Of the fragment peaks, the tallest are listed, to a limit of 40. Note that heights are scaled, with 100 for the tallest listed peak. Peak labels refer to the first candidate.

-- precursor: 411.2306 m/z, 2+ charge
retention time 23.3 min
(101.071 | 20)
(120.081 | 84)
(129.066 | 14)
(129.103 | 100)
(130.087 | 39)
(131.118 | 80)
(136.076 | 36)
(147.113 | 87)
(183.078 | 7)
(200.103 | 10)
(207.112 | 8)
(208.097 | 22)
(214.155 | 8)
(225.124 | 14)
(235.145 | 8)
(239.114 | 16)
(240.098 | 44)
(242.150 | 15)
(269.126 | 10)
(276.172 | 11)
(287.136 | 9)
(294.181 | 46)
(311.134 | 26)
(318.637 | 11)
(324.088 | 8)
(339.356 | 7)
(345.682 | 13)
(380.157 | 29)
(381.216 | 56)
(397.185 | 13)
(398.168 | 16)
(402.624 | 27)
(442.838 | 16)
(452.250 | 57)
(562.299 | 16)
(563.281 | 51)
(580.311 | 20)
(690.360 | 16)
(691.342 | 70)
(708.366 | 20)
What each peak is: 147.11 y1, 294.18 y2, 381.22 y3, 452.25 y4, 580.31 y5, 708.37 y6, 242.15 b2, 129.10 y1-H2O, 130.09 y1-NH3, 276.17 y2-H2O, 562.30 y5-H2O, 563.28 y5-NH3, 690.36 y6-H2O, 691.34 y6-NH3, 345.68 y6-H2O++, 225.12 b2-NH3, 214.16 a2, 200.10 int(QA), 269.13 int(QAS-H2O), 287.14 int(QAS), 101.07 Q immonium, 120.08 F immonium
ID: IQQASFK, probability 99%
Modifications: none | Elemental formula: C37H60N10O11 | Calculated mass: 820.4443 Da | Bonds covered: 6 of 6 | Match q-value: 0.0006 | Protein: Uncharacterized protein (HMPREF9195_01549, A0AA87NLC4) | Location: 146-152 | Measured neutral mass: 820.447 Da | Stretches of unproven order: none

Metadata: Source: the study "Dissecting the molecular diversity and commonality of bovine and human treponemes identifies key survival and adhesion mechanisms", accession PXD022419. The sample: material: cell pellet. Digestion was done with trypsin. The mass spectrometer was Q Exactive.